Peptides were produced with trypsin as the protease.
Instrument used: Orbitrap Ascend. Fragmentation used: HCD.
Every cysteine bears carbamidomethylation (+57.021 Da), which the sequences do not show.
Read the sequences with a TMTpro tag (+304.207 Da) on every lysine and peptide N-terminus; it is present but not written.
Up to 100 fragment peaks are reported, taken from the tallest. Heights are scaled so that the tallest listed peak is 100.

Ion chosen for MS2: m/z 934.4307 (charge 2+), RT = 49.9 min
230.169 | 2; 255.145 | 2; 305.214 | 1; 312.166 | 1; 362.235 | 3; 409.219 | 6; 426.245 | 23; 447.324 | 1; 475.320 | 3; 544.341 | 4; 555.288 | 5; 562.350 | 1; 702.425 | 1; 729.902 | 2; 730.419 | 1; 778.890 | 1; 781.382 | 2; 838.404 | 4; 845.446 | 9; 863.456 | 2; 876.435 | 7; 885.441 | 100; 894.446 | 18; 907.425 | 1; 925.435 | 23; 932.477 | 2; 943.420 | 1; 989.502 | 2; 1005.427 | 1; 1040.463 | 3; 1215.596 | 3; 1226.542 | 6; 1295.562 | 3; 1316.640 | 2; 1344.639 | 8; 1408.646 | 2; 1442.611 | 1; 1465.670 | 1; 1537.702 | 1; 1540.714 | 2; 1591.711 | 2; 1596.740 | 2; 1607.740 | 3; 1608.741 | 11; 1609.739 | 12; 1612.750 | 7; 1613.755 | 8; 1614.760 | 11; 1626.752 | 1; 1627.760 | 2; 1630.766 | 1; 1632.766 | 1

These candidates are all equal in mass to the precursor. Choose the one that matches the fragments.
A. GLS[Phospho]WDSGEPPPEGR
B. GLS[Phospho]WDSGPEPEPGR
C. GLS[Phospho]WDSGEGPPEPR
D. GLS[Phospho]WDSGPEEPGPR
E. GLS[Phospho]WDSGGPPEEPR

GLS[Phospho]WDSGPEEPGPR, option D.

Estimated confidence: confident, 99%
Ions assigned:
precursor-H3PO4^2 885.441
y4 426.245
y9 925.435
b5-H3PO4 845.446
b10-H3PO4 1344.639
y11 1226.542
y4-NH3 409.219
y5 555.288
b3-H3PO4 544.341
y8 838.404
b9-H3PO4 1215.596
b9-H2O 1295.562
y10 1040.463
b1 362.235
b2 475.320
b7-H3PO4 989.502
y7 781.382
y2-NH3 255.145
y13-H3PO4 1408.646
b6-H3PO4 932.477
b4-H3PO4 730.419
b10 1442.611
y9-H2O 907.425
b5 943.420
y3-NH3 312.166
a2 447.324
cleaved tag 305.214